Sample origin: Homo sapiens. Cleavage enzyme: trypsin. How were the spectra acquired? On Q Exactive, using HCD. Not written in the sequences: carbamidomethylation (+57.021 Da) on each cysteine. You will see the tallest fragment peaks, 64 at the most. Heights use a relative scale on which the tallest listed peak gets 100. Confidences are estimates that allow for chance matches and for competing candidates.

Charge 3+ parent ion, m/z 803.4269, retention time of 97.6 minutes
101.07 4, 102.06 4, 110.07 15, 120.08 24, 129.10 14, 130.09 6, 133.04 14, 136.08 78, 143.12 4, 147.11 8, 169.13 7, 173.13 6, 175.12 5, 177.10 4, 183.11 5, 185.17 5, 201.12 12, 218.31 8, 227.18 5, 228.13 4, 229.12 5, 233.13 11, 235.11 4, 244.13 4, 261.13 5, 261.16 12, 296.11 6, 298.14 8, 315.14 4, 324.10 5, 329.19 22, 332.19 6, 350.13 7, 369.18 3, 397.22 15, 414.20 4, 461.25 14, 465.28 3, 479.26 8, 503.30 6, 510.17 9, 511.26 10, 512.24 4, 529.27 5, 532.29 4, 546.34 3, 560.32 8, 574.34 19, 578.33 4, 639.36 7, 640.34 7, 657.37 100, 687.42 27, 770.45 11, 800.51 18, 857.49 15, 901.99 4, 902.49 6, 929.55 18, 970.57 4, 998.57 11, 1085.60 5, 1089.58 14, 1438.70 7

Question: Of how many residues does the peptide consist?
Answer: Number of residues: 20.

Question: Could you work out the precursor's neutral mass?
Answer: That works out to 2407.259 Da: (m/z − 1.00728) × 3.

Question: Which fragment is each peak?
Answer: 147.11 [y1 +K], 261.16 [y2 +N], 503.30 [y3 +K[GG]], 560.32 [y4 +G], 657.37 [y5 +P], 329.19 [y5++], 770.45 [y6 +L], 857.49 [y7 +S], 970.57 [y8 +L], 1085.60 [y9 +D], 461.25 [b4], 574.34 [b5 +L], 687.42 [b6 +I], 800.51 [b7 +L], 929.55 [b8 +E], 465.28 [b8++], 1089.58 [b9 +C], 1438.70 [b12 +YAD], 129.10 [y1-H2O], 130.09 [y1-NH3], 244.13 [y2-NH3], 640.34 [y5-NH3], 183.11 [a2], 546.34 [a5], 173.13 [internal LS-CO], 201.12 [internal LS], 227.18 [internal LI], 229.12 [internal DL], 235.11 [internal YA], 296.11 [internal CY-CO], 324.10 [internal CY], 350.13 [internal YAD], 397.22 [internal PGK[GG]], 510.17 [internal CYAD], 511.26 [internal PGK[GG]N], 101.07 [Imm-Q], 102.06 [Imm-E], 110.07 [Imm-H], 133.04 [Imm-C(cam)], 136.08 [Imm-Y]

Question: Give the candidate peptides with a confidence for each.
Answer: [Gln->pyro-Glu]-QVIHLILECYADLSLPGK[GG]NK
Match probability: 99%
Runners-up: nothing close